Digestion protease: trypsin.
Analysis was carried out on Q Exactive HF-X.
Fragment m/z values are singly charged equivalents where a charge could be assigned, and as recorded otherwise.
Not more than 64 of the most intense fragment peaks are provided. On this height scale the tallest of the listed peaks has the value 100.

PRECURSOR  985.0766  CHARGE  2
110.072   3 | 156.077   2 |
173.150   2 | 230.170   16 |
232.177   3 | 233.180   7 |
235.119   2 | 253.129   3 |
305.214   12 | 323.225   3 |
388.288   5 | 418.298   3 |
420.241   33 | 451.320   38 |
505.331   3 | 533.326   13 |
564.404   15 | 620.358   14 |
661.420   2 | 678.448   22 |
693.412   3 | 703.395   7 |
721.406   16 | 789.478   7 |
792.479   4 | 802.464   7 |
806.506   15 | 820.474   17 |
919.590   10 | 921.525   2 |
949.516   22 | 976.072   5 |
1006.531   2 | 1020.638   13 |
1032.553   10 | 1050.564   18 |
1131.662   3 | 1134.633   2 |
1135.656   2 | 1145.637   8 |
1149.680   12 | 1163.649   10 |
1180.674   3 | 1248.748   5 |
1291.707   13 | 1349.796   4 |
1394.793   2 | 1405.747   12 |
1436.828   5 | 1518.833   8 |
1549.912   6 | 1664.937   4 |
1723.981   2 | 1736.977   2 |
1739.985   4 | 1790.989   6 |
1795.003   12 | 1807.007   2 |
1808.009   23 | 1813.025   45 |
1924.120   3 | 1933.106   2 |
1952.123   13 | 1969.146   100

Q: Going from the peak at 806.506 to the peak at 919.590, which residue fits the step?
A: Subtraction gives 113.084, which matches the residue mass of leucine or isoleucine (L/I) (113.084).

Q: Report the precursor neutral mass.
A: Mass (neutral) 1968.139 Da, computed as (m/z − 1.00728) × 2.

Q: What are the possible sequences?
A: [+304.2071]-DLSTVETLQNLK[+304.2071] - high, 99%

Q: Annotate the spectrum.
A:
precursor	1969.146
y(1)	451.320
b(1)	420.241
y(3)	678.448
b(6)	949.516
b(7)	1050.564
b(5)	820.474
b(4)	721.406
y(2)	564.404
y(4)	806.506
b(3)	620.358
b(2)	533.326
y(6)	1020.638
b(9)	1291.707
y(7)	1149.680
intact tag	305.214
b(10)	1405.747
b(7)-18	1032.553
y(5)	919.590
b(8)	1163.649
b(11)	1518.833
b(8)-18	1145.637
y(4)-17	789.478
b(5)-18	802.464
b(4)-18	703.395
y(11)	1549.912
y(8)	1248.748
y(10)	1436.828
precursor-18(2+)	976.072
y(9)	1349.796
a(5)	792.479
a(4)	693.412
a(2)	505.331
y(7)-18	1131.662
a(6)	921.525
a(8)	1135.656
y(3)-17	661.420

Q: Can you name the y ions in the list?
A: y1, y2, y3, y4, y5, y6, y7, y8, y9, y10 and y11.